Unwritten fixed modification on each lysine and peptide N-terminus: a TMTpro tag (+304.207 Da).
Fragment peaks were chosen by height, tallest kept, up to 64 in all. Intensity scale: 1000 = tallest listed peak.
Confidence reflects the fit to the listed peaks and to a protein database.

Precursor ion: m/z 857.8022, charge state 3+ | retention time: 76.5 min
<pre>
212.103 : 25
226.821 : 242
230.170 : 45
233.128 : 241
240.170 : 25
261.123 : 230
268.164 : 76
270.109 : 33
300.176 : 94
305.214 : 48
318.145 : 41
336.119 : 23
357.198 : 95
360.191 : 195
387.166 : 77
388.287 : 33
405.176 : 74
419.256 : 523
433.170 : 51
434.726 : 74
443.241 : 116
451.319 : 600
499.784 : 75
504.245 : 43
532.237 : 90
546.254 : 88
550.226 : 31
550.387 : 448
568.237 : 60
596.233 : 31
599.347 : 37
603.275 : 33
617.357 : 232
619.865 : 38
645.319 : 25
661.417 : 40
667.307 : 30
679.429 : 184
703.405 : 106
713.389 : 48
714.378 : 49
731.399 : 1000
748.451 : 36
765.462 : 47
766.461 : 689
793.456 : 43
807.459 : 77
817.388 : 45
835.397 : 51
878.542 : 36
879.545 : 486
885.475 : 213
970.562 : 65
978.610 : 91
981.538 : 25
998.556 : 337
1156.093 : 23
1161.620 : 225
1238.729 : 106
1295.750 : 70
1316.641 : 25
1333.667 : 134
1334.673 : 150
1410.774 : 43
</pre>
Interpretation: NPTNPGLYN[+0.9840]GPYVISEVK (confidence 99%)
Modified residues: deamidation on N9
Monoisotopic mass: 2570.3877 Da
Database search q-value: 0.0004
Source protein: ABC transporter, substrate binding protein (appA, Q6ML31)
Residues: 206-223
Residues the ladder does not order: P2-T3, P5-G6, P11-Y12
What each peak is:
<pre>
212.103 : 25 int. NP
226.821 : 242 ?
230.170 : 45 ?
233.128 : 241 int. PY-CO
240.170 : 25 ?
261.123 : 230 int. PY
268.164 : 76 int. PGL
270.109 : 33 int. N[+0.9840]GP
300.176 : 94 ?
305.214 : 48 intact tag
318.145 : 41 int. GPY
336.119 : 23 int. YN[+0.9840]G
357.198 : 95 ?
360.191 : 195 int. PYV
387.166 : 77 ?
388.287 : 33 ?
405.176 : 74 ?
419.256 : 523 b1
433.170 : 51 int. YN[+0.9840]GP
434.726 : 74 ?
443.241 : 116 ?
451.319 : 600 y1
499.784 : 75 ?
504.245 : 43 ?
532.237 : 90 ?
546.254 : 88 int. PGLYN[+0.9840]
550.226 : 31 ?
550.387 : 448 y2
568.237 : 60 ?
596.233 : 31 ?
599.347 : 37 b3-H2O
603.275 : 33 int. PGLYN[+0.9840]G
617.357 : 232 b3
619.865 : 38 y8²⁺
645.319 : 25 ?
661.417 : 40 y3-H2O
667.307 : 30 ?
679.429 : 184 y3
703.405 : 106 a4
713.389 : 48 b4-H2O
714.378 : 49 b4-NH3
731.399 : 1000 b4
748.451 : 36 y4-H2O
765.462 : 47 ?
766.461 : 689 y4
793.456 : 43 ?
807.459 : 77 ?
817.388 : 45 ?
835.397 : 51 ?
878.542 : 36 ?
879.545 : 486 y5
885.475 : 213 b6
970.562 : 65 a7
978.610 : 91 y6
981.538 : 25 b7-NH3
998.556 : 337 b7
1156.093 : 23 ?
1161.620 : 225 b8
1238.729 : 106 y8
1295.750 : 70 y9
1316.641 : 25 b10-NH3
1333.667 : 134 b10
1334.673 : 150 b10 13C
1410.774 : 43 y10
</pre>

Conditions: The protease here was trypsin. Measurements were performed with Orbitrap Fusion Lumos as the instrument.